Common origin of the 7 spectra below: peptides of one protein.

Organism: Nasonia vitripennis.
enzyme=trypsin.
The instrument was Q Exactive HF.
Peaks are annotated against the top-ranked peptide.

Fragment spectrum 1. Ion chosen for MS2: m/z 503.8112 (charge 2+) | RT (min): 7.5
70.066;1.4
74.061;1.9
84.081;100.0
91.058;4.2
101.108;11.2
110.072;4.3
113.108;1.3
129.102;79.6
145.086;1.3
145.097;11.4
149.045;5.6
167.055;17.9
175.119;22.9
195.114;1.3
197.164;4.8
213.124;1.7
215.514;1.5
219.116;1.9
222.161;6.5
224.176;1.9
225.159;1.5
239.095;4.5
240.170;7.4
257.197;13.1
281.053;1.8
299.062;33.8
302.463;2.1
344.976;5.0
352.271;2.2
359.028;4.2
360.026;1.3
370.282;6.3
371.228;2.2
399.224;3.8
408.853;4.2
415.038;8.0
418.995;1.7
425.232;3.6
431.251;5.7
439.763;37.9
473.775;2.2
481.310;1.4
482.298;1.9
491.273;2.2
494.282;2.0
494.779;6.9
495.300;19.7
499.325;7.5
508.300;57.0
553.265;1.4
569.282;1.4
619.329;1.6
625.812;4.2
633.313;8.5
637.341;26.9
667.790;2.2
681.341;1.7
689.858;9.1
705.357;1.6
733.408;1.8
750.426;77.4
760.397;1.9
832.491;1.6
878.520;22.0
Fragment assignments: 175.12: y1 +R, 508.30: y4 +PHV, 637.34: y5 +E, 750.43: y6 +L, 878.52: y7 +K, 439.76: y7²⁺, 257.20: b2 +KK, 370.28: b3 +L, 499.33: b4 +E, 491.27: y4-NH3, 619.33: y5-H2O, 431.25: y7-NH3²⁺, 240.17: b2-NH3, 352.27: b3-H2O, 481.31: b4-H2O, 482.30: b4-NH3, 101.11: a1, 495.30: precursor-NH3²⁺, 371.23: int KLE, 70.07: P immonium, 84.08: K-NH3 immonium, 110.07: H immonium
Sequence: KKLEPHVR
How sure: confident

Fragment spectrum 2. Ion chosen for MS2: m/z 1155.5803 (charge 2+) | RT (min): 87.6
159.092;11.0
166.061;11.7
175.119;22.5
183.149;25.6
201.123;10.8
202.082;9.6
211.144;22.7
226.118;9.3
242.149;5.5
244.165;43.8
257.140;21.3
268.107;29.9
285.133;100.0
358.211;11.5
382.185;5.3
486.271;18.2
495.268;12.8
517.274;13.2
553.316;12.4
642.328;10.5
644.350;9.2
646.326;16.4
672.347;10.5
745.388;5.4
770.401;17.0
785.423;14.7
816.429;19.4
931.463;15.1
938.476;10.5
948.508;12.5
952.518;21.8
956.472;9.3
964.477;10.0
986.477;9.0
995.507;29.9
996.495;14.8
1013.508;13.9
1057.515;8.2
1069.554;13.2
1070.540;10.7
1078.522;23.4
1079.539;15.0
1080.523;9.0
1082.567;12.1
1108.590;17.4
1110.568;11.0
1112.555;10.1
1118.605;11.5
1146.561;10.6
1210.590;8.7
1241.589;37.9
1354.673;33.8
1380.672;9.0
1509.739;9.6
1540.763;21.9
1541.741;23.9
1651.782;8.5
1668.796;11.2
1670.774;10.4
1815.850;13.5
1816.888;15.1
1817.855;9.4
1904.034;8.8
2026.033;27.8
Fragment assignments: 244.17: y2 +PK, 517.27: y4 +C[Carbamidomethyl]L, 646.33: y5 +E, 745.39: y6 +V, 816.43: y7 +A, 931.46: y8 +D, 1078.52: y9 +F, 1241.59: y10 +Y, 1354.67: y11 +L, 1540.76: y12 +W, 1668.80: y13 +Q, 1815.85: y14 +F, 2026.03: y16 +PI, 1013.51: y16²⁺, 285.13: b2 +FH, 382.19: b3 +P, 495.27: b4 +I, 642.33: b5 +F, 770.40: b6 +Q, 956.47: b7 +W, 1069.55: b8 +L, 1651.78: y13-NH3, 938.48: b7-H2O, 257.14: a2, 1146.56: precursor-H2O²⁺, 183.15: int PI-CO, 211.14: int PI, 358.21: int PIF, 486.27: int PIFQ, 672.35: int PIFQW, 159.09: W immonium
Sequence: FHPIFQWLYFDAVEC[Carbamidomethyl]LPK
How sure: confident

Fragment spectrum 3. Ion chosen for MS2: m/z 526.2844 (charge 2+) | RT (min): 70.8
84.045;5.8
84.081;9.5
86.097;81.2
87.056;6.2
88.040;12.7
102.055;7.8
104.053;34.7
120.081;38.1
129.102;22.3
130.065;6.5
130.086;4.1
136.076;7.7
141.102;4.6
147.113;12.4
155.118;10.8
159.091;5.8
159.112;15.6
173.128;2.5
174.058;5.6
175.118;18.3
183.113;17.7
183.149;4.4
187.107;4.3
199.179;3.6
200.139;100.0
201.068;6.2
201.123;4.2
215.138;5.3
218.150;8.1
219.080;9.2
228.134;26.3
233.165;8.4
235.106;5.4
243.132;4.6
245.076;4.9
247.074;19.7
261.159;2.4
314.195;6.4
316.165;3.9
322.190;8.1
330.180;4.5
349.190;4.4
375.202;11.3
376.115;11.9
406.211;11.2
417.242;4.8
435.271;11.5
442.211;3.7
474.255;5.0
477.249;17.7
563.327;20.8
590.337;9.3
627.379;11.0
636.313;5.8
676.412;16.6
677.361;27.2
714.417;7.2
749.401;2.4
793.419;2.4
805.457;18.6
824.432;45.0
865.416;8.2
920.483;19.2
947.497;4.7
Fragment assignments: 147.11: y1 +K, 218.15: y2 +A, 349.19: y3 +M, 406.21: y4 +G, 477.25: y5 +A, 590.34: y6 +I, 677.36: y7 +S, 824.43: y8 +F, 228.13: b2 +NL, 375.20: b3 +F, 129.10: y1-H2O, 130.09: y1-NH3, 201.12: y2-NH3, 330.18: y7-H2O²⁺, 920.48: y9-NH3, 87.06: a1, 200.14: a2, 233.17: int LF-CO, 235.11: int FS, 261.16: int LF, 84.08: K-NH3 immonium, 86.10: L/I immonium, 104.05: M immonium, 120.08: F immonium
Sequence: NLFSIAGMAK
How sure: confident
Another precursor seems to contribute: MDELQLFR/2 at m/z 526.27, with 175.12: y1, 247.07: b2, 376.12: b3, 435.27: y3, 563.33: y4, 676.41: y5, 805.46: y6

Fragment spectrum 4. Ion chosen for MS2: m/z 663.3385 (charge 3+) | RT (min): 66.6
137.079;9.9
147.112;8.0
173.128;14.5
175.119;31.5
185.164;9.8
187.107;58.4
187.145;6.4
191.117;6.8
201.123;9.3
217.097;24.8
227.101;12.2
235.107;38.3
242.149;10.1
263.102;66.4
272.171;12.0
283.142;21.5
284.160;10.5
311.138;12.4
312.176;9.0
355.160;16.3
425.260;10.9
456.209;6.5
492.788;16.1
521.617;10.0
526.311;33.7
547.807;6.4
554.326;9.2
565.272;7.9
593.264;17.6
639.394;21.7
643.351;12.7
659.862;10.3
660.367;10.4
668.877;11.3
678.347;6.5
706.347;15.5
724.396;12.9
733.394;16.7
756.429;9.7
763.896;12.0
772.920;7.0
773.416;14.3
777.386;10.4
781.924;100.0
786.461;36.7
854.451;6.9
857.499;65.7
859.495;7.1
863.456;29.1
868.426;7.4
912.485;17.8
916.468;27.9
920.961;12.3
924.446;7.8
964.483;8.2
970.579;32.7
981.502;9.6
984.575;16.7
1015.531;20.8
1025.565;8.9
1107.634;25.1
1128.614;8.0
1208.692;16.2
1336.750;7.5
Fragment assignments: 175.12: y1 +R, 312.18: y2 +H, 425.26: y3 +L, 526.31: y4 +T, 639.39: y5 +I, 786.46: y6 +F, 857.50: y7 +A, 970.58: y8 +L, 1107.63: y9 +H, 554.33: y9²⁺, 1208.69: y10 +T, 1336.75: y11 +Q, 668.88: y11²⁺, 733.39: y12²⁺ +E, 781.92: y13²⁺ +P, 521.62: y13³⁺, 863.46: y14²⁺ +Y, 920.96: y15²⁺ +D, 263.10: b2 +FD, 659.86: y11-H2O²⁺, 660.37: y11-NH3²⁺, 724.40: y12-H2O²⁺, 772.92: y13-H2O²⁺, 773.42: y13-NH3²⁺, 854.45: y14-H2O²⁺, 593.26: b10-NH3²⁺, 235.11: a2, 227.10: int PE, 355.16: int PEQ, 456.21: int PEQT, 706.35: int PEQTHL
Sequence: FDYPEQTHLAFITLHR
How sure: confident

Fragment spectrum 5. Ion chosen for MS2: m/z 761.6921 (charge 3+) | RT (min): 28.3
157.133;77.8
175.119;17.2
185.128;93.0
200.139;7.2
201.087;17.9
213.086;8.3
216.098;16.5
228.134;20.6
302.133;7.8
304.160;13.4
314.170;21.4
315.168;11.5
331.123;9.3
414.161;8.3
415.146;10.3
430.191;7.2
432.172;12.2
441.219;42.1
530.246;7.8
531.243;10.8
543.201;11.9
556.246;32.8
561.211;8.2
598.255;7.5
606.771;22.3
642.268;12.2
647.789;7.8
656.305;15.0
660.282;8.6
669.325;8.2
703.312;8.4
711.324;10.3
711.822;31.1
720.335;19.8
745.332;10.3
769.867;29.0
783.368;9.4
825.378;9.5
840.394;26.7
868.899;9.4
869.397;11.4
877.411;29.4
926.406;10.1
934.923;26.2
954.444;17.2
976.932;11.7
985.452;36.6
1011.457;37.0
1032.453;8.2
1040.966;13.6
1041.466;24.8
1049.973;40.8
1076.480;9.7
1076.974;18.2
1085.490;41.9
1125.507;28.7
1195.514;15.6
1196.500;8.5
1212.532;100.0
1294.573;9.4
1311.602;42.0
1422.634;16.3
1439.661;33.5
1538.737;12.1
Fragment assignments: 175.12: y1 +R, 304.16: y2 +E, 441.22: y3 +H, 556.25: y4 +D, 669.33: y5 +I, 783.37: y6 +N, 840.39: y7 +G, 954.44: y8 +N, 1011.46: y9 +G, 1125.51: y10 +N, 1212.53: y11 +S, 606.77: y11²⁺, 1311.60: y12 +V, 656.31: y12²⁺, 1439.66: y13 +Q, 720.34: y13²⁺, 1538.74: y14 +V, 769.87: y14²⁺, 877.41: y16²⁺ +SQ, 934.92: y17²⁺ +D, 985.45: y18²⁺ +T, 1049.97: y19²⁺ +E, 1085.49: y20²⁺ +A, 185.13: b2 +IA, 314.17: b3 +E, 530.25: b5 +TD, 745.33: b7 +SQ, 1195.51: y11-NH3, 598.26: y11-NH3²⁺, 1294.57: y12-NH3, 647.79: y12-NH3²⁺, 1422.63: y13-NH3, 711.32: y13-H2O²⁺, 711.82: y13-NH3²⁺, 825.38: y15-NH3²⁺, 868.90: y16-NH3²⁺, 926.41: y17-NH3²⁺, 976.93: y18-NH3²⁺, 1040.97: y19-H2O²⁺, 1041.47: y19-NH3²⁺, 1076.48: y20-H2O²⁺, 1076.97: y20-NH3²⁺, 157.13: a2, 200.14: int QV-CO, 201.09: int AE, 216.10: int SQ, 228.13: int QV, 302.13: int AET, 315.17: int SQV, 331.12: int DSQ, 430.19: int DSQV, 432.17: int TDSQ, 869.40: y16-NH3²⁺ 13C
Sequence: IAETDSQVQVSNGNGNIDHER
How sure: confident

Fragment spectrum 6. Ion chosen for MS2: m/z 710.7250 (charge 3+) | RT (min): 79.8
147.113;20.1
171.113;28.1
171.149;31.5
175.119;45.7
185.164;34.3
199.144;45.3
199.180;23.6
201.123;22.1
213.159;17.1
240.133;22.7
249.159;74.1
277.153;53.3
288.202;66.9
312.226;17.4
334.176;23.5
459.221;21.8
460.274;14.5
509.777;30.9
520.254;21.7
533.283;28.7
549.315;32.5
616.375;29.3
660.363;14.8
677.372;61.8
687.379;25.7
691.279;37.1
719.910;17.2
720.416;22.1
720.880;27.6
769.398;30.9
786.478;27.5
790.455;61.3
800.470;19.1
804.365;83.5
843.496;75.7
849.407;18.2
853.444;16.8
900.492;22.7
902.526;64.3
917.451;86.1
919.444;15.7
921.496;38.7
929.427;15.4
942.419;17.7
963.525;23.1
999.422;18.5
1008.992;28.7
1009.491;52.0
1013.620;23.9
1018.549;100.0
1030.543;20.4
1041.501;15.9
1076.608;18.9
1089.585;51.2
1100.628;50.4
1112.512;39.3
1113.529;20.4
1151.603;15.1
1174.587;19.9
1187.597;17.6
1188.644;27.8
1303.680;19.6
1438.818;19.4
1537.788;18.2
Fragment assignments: 147.11: y1 +K, 460.27: y4 +EIA, 616.38: y6 +GV, 786.48: y8 +GL, 843.50: y9 +G, 1100.63: y12 +SGL, 691.28: b6, 804.37: b7 +I, 917.45: b8 +L, 459.22: b8²⁺, 1030.54: b9 +I, 1174.59: b11 +SG, 201.12: y2-NH3
Sequence: RM[Oxidation]ANSDILISGLGGLGVEIAK
How sure: confident
Another precursor seems to contribute: LGYVC[Carbamidomethyl]PHDVAPMLQQFVR/3 at m/z 710.69, with 171.11: b2, 175.12: y1, 334.18: b3, 549.32: y4, 677.37: y5, 790.46: y6, 921.50: y7, 942.42: b8, 1018.55: y8, 1089.59: y9, 1112.51: b10, 1303.68: y11, 1537.79: y13

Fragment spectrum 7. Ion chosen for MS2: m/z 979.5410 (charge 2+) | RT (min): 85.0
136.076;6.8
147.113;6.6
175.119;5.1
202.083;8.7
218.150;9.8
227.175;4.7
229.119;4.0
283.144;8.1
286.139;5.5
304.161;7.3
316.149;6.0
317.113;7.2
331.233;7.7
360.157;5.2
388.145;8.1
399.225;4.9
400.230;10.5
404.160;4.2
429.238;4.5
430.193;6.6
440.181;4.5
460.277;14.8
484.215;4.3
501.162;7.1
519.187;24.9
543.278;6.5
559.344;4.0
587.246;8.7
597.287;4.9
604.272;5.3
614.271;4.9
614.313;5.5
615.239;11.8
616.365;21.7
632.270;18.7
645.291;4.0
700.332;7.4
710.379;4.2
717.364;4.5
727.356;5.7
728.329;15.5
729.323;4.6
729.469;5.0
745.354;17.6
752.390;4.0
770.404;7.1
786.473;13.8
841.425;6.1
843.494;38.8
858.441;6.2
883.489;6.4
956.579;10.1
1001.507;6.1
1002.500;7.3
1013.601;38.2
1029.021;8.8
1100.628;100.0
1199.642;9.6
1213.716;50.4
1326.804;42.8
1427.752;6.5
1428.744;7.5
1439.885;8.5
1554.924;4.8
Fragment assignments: 147.11: y1 +K, 218.15: y2 +A, 331.23: y3 +I, 460.28: y4 +E, 559.34: y5 +V, 616.37: y6 +G, 786.47: y8 +GL, 843.49: y9 +G, 956.58: y10 +L, 1013.60: y11 +G, 1100.63: y12 +S, 1213.72: y13 +I, 1326.80: y14 +L, 1439.89: y15 +I, 1554.92: y16 +D, 404.16: b4, 519.19: b5 +D, 632.27: b6 +I, 745.35: b7 +L, 858.44: b8 +I, 1002.50: b10 +SG, 615.24: b6-NH3, 728.33: b7-NH3, 604.27: a6, 717.36: a7, 202.08: int NS, 227.18: int IL, 229.12: int DI, 286.14: int GVE, 316.15: int SDI, 388.15: int ANSD, 399.23: int LGVE, 429.24: int SDIL, 430.19: int NSDI
Sequence: MANSDILISGLGGLGVEIAK
How sure: probable

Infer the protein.
E1 ubiquitin-activating enzyme (A0A7M7T829).

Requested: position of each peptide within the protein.
NLFSIAGMAK (29-38), RMANSDILISGLGGLGVEIAK (69-89), MANSDILISGLGGLGVEIAK (70-89), FDYPEQTHLAFITLHR (323-338), FHPIFQWLYFDAVECLPK (414-431), IAETDSQVQVSNGNGNIDHER (803-823), KKLEPHVR (1017-1024).

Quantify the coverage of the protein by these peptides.
Residues covered: 94; residues in the protein: 1050; coverage: 9%.